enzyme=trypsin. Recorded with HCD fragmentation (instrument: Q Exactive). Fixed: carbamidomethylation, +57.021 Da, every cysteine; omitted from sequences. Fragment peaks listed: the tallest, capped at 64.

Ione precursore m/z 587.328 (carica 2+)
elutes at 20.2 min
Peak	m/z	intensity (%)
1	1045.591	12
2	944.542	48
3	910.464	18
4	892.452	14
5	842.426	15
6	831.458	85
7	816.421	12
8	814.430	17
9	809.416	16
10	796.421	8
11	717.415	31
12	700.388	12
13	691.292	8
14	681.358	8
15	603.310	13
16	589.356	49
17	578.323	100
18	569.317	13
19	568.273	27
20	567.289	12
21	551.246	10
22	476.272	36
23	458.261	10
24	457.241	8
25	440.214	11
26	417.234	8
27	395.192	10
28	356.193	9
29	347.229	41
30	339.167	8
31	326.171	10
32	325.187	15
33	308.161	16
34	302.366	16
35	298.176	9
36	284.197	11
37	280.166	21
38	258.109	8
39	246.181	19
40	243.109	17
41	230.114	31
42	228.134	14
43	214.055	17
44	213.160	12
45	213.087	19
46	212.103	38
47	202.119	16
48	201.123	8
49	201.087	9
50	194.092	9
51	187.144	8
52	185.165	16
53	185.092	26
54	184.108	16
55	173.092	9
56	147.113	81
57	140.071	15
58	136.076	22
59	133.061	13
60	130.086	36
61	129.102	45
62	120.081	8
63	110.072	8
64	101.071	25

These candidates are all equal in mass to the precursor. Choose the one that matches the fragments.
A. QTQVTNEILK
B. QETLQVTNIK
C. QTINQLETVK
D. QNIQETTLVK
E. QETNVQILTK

Chosen: C (QTINQLETVK).

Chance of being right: 0.99
Ion assignments:
a1: 101.071
y1-H2O: 129.102
y1-NH3: 130.086
y1: 147.113
internal TV: 201.123
a2: 202.119
b2-H2O: 212.103
b2-NH3: 213.087
internal IN: 228.134
b2: 230.114
internal NQ: 243.109
y2: 246.181
b3-H2O: 325.187
b3-NH3: 326.171
y3: 347.229
internal INQ: 356.193
b4-NH3: 440.214
b4: 457.241
y4-H2O: 458.261
y4: 476.272
b5-H2O: 567.289
b5-NH3: 568.273
parent-H2O^2+: 578.323
y5: 589.356
b6-NH3: 681.358
y6-NH3: 700.388
y6: 717.415
b7-H2O: 809.416
y7-NH3: 814.430
y7: 831.458
b8-H2O: 910.464
y8: 944.542
y9: 1045.591